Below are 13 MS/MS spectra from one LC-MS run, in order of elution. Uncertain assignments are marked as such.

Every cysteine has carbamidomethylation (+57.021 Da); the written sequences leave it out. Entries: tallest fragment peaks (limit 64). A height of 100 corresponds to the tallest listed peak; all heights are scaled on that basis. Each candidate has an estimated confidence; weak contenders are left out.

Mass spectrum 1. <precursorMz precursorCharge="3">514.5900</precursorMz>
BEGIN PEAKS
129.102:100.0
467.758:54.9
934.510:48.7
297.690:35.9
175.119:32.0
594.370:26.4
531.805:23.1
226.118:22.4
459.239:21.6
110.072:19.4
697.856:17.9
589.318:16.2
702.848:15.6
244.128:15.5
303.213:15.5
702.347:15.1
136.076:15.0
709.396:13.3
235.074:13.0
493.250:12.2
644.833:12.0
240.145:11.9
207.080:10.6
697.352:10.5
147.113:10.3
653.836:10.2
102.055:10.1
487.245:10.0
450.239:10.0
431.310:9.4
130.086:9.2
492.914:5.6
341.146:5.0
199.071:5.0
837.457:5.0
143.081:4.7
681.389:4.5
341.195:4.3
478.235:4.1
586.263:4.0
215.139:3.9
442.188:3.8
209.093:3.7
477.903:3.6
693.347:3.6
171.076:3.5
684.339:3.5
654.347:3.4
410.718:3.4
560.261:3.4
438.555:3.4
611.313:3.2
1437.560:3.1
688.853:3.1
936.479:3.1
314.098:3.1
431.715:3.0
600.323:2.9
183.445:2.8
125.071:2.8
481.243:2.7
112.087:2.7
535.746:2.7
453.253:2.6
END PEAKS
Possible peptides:
#1 M[+15.9949]SEDKPQDYKKR as its M+1 isotope (99%)
What each peak is: immonium E (102.055), immonium R-NH3 (112.087), immonium Y (136.076), b2-CH4SO (171.076), y1 (175.119), a2 (207.080), int PQ (226.118), b2 (235.074), int DK (244.128), y4^2+ (297.690), y2 (303.213), int PQD (341.146), y6-NH3^2+ (410.718), y3 (431.310), y7-NH3^2+ (459.239), y7^2+ (467.758), y8^2+ (531.805), y9^2+ (589.318), y4 (594.370), y10-H2O^2+ (644.833), y10^2+ (653.836), y11^2+ (697.352), y11^2+ isotope (697.856), y5 (709.396), y6 (837.457), y7 (934.510)

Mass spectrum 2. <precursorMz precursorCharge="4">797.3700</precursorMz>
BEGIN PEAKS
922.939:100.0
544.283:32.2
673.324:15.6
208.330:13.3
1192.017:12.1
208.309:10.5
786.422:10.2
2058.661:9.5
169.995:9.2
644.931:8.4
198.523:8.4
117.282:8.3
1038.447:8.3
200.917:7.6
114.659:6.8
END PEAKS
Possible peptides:
#1 EWRGPAEGEEAEPADRSQESSTLEGGPSAR as its M+1 isotope (60%)
What each peak is: y6 (544.283), y7 (673.324), y8 (786.422), y18^2+ (922.939), b22-NH3^2+ (1192.017)

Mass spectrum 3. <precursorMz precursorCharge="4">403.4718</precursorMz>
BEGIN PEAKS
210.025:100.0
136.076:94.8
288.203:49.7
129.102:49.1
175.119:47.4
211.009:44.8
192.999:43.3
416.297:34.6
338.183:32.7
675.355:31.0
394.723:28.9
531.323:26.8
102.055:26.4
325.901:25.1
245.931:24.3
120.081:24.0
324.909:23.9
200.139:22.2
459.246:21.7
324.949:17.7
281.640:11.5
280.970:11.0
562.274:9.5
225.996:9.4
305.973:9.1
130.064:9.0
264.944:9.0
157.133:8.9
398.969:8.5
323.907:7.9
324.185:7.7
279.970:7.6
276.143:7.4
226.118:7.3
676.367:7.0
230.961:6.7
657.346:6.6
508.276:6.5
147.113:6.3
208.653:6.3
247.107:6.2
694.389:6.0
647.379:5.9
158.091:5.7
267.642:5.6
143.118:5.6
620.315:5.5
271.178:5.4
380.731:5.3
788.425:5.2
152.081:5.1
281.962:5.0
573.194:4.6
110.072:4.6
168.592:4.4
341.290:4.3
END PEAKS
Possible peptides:
#1 [+42.0106]-HRPELIEYDKLR (85%)
What each peak is: immonium E (102.055), immonium H (110.072), immonium Y (136.076), a1 (152.081), y1-NH3 (158.091), b2^2+ (168.592), y1 (175.119), y3-NH3^2+ (200.139), y3^2+ (208.653), y2-NH3 (271.178), b4^2+ (281.640), y2 (288.203), b5^2+ (338.183), b6^2+ (394.723), precursor-H2O^4+ (398.969), y3 (416.297), b7^2+ (459.246), y4 (531.323), b4 (562.274), b5-H2O (657.346), b5 (675.355), y5 (694.389)

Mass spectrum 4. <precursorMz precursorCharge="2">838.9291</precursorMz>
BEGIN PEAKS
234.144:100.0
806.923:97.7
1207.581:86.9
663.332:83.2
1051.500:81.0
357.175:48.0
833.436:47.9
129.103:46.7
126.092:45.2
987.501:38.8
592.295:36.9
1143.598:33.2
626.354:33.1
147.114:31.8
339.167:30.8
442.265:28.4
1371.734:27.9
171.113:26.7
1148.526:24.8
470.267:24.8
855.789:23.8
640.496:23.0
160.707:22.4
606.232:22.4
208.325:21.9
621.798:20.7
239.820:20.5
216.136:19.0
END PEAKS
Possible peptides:
#1 [+42.0106]-KADIGVAM[+15.9949]GIAGSDVSK (85%)
What each peak is: y1-H2O (129.103), y1 (147.114), b1 (171.113), y2-H2O (216.136), y2 (234.144), b3-H2O (339.167), b3 (357.175), a4 (442.265), b4 (470.267), y6 (592.295), b6 (626.354), y7 (663.332), y9 (833.436), y11 (1051.500), y13-CH4SO (1143.598), y13 (1207.581)

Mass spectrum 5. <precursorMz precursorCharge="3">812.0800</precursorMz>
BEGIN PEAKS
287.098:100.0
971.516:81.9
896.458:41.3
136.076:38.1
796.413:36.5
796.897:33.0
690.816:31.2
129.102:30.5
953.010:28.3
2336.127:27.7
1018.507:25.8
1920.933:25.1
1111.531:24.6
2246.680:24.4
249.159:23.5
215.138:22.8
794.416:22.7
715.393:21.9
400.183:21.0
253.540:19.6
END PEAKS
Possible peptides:
#1 DGNIEITVGSDM[+15.9949]KNQIEQLGKK as its M+1 isotope (60%)
What each peak is: y1-H2O (129.102), b3 (287.098), b4 (400.183), y14^2+ (796.413), y16^2+ (896.458), y17^2+ (953.010)

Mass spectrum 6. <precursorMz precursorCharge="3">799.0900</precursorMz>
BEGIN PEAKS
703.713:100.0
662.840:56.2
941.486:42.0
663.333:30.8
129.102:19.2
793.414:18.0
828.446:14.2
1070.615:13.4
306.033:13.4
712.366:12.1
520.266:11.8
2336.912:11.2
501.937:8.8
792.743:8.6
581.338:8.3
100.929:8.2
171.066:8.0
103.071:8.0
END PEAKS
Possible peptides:
#1 GLDARPEVTRNDVAPTLMSVPR as its M+1 isotope (60%)
What each peak is: b12^2+ (662.840), y19^3+ (703.713), b13^2+ (712.366), precursor-H2O^3+ (792.743), y15^2+ (828.446), y17^2+ (941.486), y10 (1070.615)

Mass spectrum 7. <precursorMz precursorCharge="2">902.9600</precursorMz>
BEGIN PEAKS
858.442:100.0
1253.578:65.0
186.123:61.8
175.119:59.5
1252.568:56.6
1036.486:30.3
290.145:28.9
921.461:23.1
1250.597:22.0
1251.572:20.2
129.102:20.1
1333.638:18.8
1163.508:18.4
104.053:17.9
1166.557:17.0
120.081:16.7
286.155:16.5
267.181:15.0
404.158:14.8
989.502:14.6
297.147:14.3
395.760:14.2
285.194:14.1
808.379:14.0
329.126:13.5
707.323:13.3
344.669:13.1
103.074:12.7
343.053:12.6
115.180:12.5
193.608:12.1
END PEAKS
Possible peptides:
#1 GKVWTQDMILQVDDR as its M+1 isotope (90%)
What each peak is: immonium M (104.053), y1 (175.119), b2 (186.123), b3-H2O (267.181), b3 (285.194), y2 (290.145), y8 (989.502), y11 (1333.638)

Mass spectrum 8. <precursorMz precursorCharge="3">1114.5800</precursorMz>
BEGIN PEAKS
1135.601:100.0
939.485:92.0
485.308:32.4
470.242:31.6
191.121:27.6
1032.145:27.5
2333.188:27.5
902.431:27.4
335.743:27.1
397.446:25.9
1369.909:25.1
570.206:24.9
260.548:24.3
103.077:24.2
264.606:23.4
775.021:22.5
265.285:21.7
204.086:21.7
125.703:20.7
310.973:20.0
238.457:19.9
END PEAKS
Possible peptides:
#1 QSVELPKGDLGPASPSQELGSQPVPGGDGAPALGK as its M+1 isotope (55%)
What each peak is: y11^2+ (470.242), y5 (485.308), b18-NH3^2+ (902.431), y11 (939.485), y13 (1135.601)

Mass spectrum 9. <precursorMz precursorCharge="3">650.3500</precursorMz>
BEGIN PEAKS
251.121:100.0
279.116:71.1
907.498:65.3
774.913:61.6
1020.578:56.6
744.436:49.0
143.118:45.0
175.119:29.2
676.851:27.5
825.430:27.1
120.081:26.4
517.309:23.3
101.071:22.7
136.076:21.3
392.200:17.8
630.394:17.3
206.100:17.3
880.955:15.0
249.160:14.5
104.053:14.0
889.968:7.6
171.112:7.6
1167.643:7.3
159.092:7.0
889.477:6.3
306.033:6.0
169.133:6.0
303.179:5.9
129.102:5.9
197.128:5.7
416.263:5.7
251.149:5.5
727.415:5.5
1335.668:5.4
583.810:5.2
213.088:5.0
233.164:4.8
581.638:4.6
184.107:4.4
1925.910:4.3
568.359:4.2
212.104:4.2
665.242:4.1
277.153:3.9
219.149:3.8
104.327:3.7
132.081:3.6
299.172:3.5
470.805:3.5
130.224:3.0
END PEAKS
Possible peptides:
#1 GLQTPVWTEYESILRR as its M+1 isotope (90%)
What each peak is: immonium Q (101.071), immonium Y (136.076), a2 (143.118), immonium W (159.092), b2 (171.112), y1 (175.119), b3 (299.172), y9^2+ (583.810), y10^2+ (676.851), y12^2+ (774.913), y13^2+ (825.430), y14-NH3^2+ (880.955), y10-NH3 (1335.668)

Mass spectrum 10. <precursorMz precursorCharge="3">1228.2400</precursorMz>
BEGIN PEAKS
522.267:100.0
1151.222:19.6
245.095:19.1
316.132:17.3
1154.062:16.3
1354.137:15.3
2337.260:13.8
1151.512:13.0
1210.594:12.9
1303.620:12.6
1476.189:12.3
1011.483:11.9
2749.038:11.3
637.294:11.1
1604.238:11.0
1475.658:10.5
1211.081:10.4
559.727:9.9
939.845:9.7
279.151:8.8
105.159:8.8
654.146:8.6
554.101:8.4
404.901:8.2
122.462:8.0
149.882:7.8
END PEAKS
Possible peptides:
#1 TEPM[+15.9949]AWNETADLGLDIGAQGEPLGYRQDDPSYR as its M+1 isotope (65%)
#2 TEPM[+15.9949]AWN[+0.9840]ETADLGLDIGAQGEPLGYRQDDPSYR (10%)
#3 TEP[+15.9949]MAWNETADLGLDIGAQGEPLGYRQDDPSYR as its M+1 isotope (10%)
What each peak is under the best match: int PM[+15.9949] (245.095), int PM[+15.9949]A (316.132), y4 (522.267), y5 (637.294), y18^2+ (1011.483), y21^2+ (1154.062), y22^2+ (1210.594), y24^2+ (1303.620), y25^2+ (1354.137), y29^2+ (1604.238)

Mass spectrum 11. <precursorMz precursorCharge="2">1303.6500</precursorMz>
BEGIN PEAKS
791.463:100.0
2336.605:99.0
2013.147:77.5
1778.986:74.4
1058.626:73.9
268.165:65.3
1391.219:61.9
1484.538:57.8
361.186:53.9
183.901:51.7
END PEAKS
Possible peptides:
#1 CDSMTMTPGPWLGLPAVPAVTLYK as its M+1 isotope (60%)
What each peak is: int GLP (268.165), y7 (791.463), y10 (1058.626), y17 (1778.986)

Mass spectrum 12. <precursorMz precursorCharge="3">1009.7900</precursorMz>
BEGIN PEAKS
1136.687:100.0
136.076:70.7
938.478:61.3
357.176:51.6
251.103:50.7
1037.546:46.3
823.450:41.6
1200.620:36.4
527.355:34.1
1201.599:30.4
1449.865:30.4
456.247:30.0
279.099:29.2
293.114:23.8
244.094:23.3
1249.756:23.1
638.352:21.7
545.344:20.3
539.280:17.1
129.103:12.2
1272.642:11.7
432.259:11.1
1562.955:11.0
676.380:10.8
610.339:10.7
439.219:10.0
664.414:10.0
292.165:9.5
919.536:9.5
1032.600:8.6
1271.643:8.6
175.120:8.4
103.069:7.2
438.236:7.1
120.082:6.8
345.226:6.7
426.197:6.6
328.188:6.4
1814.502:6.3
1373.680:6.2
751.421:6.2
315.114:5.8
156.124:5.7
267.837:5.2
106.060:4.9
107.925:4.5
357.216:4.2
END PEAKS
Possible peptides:
#1 DYYECTGIYKEACTAYVDFMISVAR as its M+2 isotope (90%)
What each peak is: immonium F (120.082), immonium Y (136.076), y1 (175.120), a2 (251.103), b2 (279.099), int YK (292.165), int YE (293.114), y3 (345.226), y4 (432.259), y5 (545.344), y6 (676.380), y7 (823.450), y8 (938.478), y9 (1037.546), y10 (1200.620), y11 (1271.643), y11 isotope (1272.642)

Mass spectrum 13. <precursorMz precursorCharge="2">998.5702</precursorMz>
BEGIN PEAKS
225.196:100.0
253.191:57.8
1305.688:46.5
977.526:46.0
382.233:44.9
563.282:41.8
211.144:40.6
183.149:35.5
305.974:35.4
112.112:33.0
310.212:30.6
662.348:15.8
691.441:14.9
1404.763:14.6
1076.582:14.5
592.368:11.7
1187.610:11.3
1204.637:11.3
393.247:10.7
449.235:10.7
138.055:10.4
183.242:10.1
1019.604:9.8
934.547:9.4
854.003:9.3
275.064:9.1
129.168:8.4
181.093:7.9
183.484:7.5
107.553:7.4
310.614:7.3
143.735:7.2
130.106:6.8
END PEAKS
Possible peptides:
#1 [+26.0157]-LLEPLVTQVTTLVNTNSK (80%)
What each peak is: a1 (112.112), int PL-CO (183.149), int PL (211.144), a2 (225.196), b2 (253.191), int PLV (310.212), b3 (382.233), y4 (449.235), y5 (563.282), b5 (592.368), y6 (662.348), b6 (691.441), y9 (977.526), b9 (1019.604), y10 (1076.582), y11-NH3 (1187.610), y11 (1204.637), y12 (1305.688), y13 (1404.763)

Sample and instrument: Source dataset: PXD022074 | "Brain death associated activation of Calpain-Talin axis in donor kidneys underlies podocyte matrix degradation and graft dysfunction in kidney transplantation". The origin of the sample is Homo sapiens. The sample: run type: fraction series; material: kidney cortex biopsy, pooled; fraction: gel slice 08. Proteolysis was carried out with trypsin. These spectra were measured on Q Exactive HF.